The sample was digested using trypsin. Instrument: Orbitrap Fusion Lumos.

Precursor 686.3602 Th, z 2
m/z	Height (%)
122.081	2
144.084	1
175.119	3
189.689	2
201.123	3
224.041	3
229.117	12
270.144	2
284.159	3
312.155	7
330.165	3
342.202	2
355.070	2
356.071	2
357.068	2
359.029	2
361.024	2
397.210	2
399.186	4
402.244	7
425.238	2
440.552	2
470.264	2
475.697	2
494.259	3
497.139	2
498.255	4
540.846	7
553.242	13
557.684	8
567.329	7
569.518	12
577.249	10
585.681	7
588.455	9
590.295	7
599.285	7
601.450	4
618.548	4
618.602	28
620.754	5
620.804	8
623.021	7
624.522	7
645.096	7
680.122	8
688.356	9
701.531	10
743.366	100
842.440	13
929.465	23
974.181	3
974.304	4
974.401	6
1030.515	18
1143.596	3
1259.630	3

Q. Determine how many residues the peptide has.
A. Length: 12 residues.

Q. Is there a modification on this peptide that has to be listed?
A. None.

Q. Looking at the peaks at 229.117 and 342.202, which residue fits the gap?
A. Spacing 113.085 -> leucine or isoleucine (L/I), residue mass 113.084.

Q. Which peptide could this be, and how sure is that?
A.
  IDLTSVPEDVQR 0.99

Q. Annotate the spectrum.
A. y1 (175.119) | y3 (402.244) | y6 (743.366) | y7 (842.440) | y8 (929.465) | y9 (1030.515) | y10 (1143.596) | b2 (229.117) | b3 (342.202) | y11-H2O²⁺ (620.804) | b4-H2O (425.238) | a2 (201.123) | internal-SVP (284.159) | internal-DLT-H2O (312.155) | internal-DLT (330.165)